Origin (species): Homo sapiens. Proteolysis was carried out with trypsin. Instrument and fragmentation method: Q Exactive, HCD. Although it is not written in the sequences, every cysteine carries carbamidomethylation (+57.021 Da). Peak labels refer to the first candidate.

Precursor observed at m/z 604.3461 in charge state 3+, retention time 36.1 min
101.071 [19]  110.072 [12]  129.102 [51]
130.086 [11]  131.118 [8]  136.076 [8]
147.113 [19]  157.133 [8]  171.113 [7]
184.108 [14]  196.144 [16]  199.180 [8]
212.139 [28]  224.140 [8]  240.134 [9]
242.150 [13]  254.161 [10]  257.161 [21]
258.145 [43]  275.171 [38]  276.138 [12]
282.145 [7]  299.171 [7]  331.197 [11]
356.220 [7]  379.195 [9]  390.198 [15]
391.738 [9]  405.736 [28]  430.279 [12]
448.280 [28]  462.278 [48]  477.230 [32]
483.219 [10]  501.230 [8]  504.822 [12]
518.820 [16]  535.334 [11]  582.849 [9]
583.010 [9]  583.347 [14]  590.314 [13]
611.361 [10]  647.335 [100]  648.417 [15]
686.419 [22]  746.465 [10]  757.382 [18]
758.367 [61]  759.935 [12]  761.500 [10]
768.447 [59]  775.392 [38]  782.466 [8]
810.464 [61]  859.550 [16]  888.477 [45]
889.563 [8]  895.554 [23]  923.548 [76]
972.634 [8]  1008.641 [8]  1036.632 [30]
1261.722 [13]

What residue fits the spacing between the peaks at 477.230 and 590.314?
Delta = 113.084; match: leucine or isoleucine (L/I) (residue mass 113.084).

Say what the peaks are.
147.113 y1 +K | 275.171 y2 +Q | 390.198 y3 +D | 477.230 y4 +S | 590.314 y5 +L | 647.335 y6 +G | 775.392 y7 +Q | 888.477 y8 +L | 768.447 y14^2 | 276.138 b2 +M[Oxidation]K | 810.464 b7 | 405.736 b7^2 | 923.548 b8 +I | 462.278 b8^2 | 1036.632 b9 +L | 518.820 b9^2 | 582.849 b10^2 +Q | 611.361 b11^2 +G | 129.102 y1-H2O | 130.086 y1-NH3 | 257.161 y2-H2O | 258.145 y2-NH3 | 757.382 y7-H2O | 758.367 y7-NH3 | 379.195 y7-H2O^2 | 212.139 b2-CH4SO | 746.465 b7-CH4SO | 859.550 b8-CH4SO | 972.634 b9-CH4SO | 782.466 a7 | 895.554 a8 | 1008.641 a9 | 583.010 precursor-CH4SO^3 | 171.113 internal GL | 242.150 internal LQ | 254.161 internal PR | 299.171 internal LQG | 535.334 internal PRPIA | 648.417 internal PRPIAI | 101.071 imm. Q | 583.347 precursor-CH4SO^3 13C

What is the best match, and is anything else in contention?
1. M[Oxidation]KPRPIAILQGLSDQK: 0.99

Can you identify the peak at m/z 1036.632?
The signal at m/z 1036.632 corresponds to b9, namely the first 9 residues (MKPRPIAIL), charge 1+.